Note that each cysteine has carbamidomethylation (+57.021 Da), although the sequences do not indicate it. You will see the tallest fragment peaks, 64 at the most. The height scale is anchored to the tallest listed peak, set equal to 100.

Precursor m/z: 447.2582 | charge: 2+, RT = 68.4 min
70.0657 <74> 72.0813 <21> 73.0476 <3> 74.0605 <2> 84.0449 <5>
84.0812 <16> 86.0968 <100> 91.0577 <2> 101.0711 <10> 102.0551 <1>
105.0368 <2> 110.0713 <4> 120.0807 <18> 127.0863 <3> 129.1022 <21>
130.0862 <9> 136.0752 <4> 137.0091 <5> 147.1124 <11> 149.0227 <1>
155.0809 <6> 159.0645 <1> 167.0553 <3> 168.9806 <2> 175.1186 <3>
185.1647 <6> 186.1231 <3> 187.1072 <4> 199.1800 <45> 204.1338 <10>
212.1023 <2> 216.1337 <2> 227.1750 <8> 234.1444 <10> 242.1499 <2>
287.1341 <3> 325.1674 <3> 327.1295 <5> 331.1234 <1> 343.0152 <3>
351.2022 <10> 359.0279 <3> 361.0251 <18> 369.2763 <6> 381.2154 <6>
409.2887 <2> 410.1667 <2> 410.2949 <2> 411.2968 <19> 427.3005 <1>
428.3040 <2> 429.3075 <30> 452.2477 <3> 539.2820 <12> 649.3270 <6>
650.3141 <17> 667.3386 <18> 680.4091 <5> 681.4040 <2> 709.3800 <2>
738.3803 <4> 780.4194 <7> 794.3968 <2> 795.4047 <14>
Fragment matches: 147.1124 (y1+); 234.1444 (y2+); 381.2154 (y3+); 452.2477 (y4+); 539.2820 (y5+); 667.3386 (y6+); 780.4194 (y7+); 227.1750 (b2+); 129.1022 (y1-H2O+); 130.0862 (y1-NH3+); 216.1337 (y2-H2O+); 649.3270 (y6-H2O+); 650.3141 (y6-NH3+); 325.1674 (y6-H2O++); 199.1800 (a2+); 242.1499 (int LQ); 287.1341 (int QSA); 84.0449 (imm(Q-NH3)); 84.0812 (imm(K-NH3)); 86.0968 (imm(L/I)); 101.0711 (imm(Q)); 120.0807 (imm(F))
Proposed peptides:
* LLQSAFSK | very strong
Calculated monoisotopic mass: 892.5018 Da
Precursor mass error: +0.0 ppm
Explained intensity: 53%
Bond coverage: 7 of 7
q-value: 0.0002
Precursor neutral mass: 892.502 Da
Residues the ladder does not order: none

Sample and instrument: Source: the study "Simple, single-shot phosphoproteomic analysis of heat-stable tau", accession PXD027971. Species in the dataset: Macaca mulatta and Rattus norvegicus. Sample details: material: dorsolateral prefrontal cortex; time: 19.5 years of age; age group: aged, low tau phosphorylation; extract: heat-stable fraction, total lysate (unenriched). Proteolytic enzyme: trypsin. Instrument: Q Exactive.